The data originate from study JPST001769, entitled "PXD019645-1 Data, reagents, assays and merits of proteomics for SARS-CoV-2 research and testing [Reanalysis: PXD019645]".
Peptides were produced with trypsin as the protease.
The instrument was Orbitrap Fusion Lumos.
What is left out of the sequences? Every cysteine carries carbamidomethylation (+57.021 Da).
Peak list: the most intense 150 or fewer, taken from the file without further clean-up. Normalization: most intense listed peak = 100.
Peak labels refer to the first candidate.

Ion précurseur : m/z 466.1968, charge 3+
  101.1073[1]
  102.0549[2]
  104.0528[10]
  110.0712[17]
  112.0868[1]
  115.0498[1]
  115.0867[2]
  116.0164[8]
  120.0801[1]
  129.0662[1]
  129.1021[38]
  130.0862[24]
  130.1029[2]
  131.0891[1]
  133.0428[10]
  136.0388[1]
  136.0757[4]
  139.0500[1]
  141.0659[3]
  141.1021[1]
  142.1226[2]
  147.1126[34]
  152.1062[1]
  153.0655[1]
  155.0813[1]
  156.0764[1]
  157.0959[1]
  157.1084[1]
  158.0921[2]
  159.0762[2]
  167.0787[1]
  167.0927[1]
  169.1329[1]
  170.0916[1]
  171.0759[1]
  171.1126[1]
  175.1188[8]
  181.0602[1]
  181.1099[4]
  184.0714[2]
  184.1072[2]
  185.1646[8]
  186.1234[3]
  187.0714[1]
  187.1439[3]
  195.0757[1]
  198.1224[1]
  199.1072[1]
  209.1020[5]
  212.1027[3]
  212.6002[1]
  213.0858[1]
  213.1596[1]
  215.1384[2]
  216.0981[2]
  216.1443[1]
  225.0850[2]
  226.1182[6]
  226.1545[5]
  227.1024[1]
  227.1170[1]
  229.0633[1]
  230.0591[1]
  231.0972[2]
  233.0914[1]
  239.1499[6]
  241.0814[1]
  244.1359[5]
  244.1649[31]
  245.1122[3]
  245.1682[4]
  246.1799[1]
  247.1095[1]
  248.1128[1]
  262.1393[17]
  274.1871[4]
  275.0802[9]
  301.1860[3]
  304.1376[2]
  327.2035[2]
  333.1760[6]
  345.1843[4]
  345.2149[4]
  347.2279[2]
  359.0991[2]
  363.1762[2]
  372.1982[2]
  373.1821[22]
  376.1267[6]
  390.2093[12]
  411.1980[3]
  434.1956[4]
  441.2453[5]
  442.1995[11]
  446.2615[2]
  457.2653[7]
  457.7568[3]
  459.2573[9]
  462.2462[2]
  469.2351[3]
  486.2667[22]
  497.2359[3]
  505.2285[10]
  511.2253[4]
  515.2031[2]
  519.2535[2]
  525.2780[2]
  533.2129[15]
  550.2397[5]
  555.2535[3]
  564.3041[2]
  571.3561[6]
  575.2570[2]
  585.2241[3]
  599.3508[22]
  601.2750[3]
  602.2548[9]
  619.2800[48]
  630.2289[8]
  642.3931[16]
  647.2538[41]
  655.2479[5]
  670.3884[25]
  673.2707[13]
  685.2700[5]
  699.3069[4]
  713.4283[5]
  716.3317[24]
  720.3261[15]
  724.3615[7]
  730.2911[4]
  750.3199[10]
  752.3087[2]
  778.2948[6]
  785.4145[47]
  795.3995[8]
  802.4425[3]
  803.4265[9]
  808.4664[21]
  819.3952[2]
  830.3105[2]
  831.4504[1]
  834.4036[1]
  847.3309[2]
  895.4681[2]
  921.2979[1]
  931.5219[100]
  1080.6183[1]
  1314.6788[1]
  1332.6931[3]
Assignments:
619.2800 → y5
647.2538 → b5
129.1021 → y1-18
147.1126 → y1
244.1649 → y2
130.0862 → y1-17
373.1821 → b3
533.2129 → b4
104.0528 → Imm-M
750.3199 → y6
133.0428 → Imm-C(cam)
602.2548 → y5-17
459.2573 → y4
630.2289 → b5-17
778.2948 → b6
376.1267 → internal CNT
226.1545 → y2-18
441.2453 → y4-18
345.1843 → a3
345.2149 → y3
245.1682 → y2 13C
601.2750 → y5-18
327.2035 → y3-18
102.0549 → Imm-E
515.2031 → b4-18
112.0868 → Imm-R-17
101.1073 → Imm-K
131.0891 → y1-17 13C
921.2979 → b7-17
Ranked matches:
  RSECNMCNTPK, high, 99%
Modifications: only the fixed ones | Monoisotopic mass: 1395.5693 Da | Matched intensity: 35% | Cleavages seen: 8 of 10 | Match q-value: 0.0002 | Measured neutral mass: 1395.569 Da | Order not fixed by the main ion series: R1-E3